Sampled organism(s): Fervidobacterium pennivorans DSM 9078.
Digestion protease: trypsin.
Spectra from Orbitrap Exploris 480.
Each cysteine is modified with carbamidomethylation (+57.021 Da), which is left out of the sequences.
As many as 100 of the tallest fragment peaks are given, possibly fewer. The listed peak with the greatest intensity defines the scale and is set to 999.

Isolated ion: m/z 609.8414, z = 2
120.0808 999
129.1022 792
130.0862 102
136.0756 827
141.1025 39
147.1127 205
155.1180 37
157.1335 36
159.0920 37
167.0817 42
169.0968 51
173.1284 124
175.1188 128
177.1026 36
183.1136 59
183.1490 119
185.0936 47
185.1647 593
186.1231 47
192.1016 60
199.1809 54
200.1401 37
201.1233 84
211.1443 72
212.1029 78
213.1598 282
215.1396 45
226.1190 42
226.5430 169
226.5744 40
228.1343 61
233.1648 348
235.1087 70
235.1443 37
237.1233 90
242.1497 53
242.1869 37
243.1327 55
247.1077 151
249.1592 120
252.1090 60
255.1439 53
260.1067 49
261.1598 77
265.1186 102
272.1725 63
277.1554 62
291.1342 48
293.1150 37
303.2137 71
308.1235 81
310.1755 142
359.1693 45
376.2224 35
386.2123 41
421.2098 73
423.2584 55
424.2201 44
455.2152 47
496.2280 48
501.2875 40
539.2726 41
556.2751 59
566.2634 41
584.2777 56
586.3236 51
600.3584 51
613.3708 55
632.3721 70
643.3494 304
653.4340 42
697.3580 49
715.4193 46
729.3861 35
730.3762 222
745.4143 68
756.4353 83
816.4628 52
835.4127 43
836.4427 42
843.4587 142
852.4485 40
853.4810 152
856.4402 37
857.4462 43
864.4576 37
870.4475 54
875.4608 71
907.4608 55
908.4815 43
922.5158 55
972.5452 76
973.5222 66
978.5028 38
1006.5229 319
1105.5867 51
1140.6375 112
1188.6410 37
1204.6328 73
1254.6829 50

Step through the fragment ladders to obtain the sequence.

Precursor record: m/z 609.8414 | charge 2+ | neutral mass 1217.668 Da.

From the C-terminus, the y series, with water plus one proton (19.018) as its origin:
y1 147.1127: +128.0949 = K
y2 310.1755: +163.0628 = Y
y3 423.2584: +113.0829 = L/I
y4 586.3236: +163.0652 = Y
y5 643.3494: +57.0258 = G
y6 730.3762: +87.0268 = S
y7 843.4587: +113.0825 = L/I
y8 1006.5229: +163.0642 = Y
y9 1105.5867: +99.0638 = V
Interval from the last y ion to the full peptide (MH+): 113.09 = L/I

With a proton (1.007) as the starting point, the b ladder from the N-terminus reads:
b2 213.1598: +212.1525 = tentatively L/I + V, order unknown
b3 376.2224: +163.0626 = Y

The peptide in the match is IVYLSGYLYK, at 1217.670 Da by calculation. The mass differences alone cannot distinguish L from I.

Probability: 99%
Peak annotations: {"y1-H2O": 129.1022, "y1-NH3": 130.0862, "imm Y": 136.0756, "y1": 147.1127, "a2": 185.1647, "b2": 213.1598, "internal SGY": 308.1235, "y2": 310.1755, "b3": 376.2224, "internal YLSG": 421.2098, "y3": 423.2584, "y4": 586.3236, "y5": 643.3494, "y6": 730.3762, "y7": 843.4587, "y8": 1006.5229, "y9": 1105.5867}